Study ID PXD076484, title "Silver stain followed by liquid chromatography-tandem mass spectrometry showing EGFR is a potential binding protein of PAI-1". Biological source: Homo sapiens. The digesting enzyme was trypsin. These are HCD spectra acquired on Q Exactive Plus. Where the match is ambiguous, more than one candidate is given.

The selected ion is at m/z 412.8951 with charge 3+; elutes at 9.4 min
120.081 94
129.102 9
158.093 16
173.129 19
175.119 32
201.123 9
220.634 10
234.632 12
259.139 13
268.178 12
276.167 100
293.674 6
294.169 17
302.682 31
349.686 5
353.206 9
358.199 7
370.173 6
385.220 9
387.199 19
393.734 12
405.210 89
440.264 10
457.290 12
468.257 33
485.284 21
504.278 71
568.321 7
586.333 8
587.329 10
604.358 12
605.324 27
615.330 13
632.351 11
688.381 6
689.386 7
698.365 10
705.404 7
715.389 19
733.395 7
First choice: KRAEFTVETR
Confidence: 0.99
Modified residues: none | Molecular formula: C53H89N17O17 | Theoretical neutral mass: 1235.6622 Da | Share of listed intensity explained: 79% | Bond coverage: 6 of 9 | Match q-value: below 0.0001 | Organism: Homo sapiens | Precursor neutral mass: 1235.663 Da | Order not fixed by the main ion series: K1-E4
Annotated peaks: 276.17: y2, 120.08: imm F, 405.21: y3, 504.28: y4, 468.26: b4-NH3, 175.12: y1, 605.32: y5, 485.28: b4, 387.20: y3-H2O, 715.39: b6-H2O, 173.13: internal TV-CO, 158.09: y1-NH3, 259.14: y2-NH3, 615.33: b5-NH3, 457.29: a4, 268.18: b2-NH3, 604.36: a5, 234.63: b4-NH3++, 632.35: b5, 201.12: internal TV, 705.40: a6, 733.40: b6, 358.20: b6-H2O++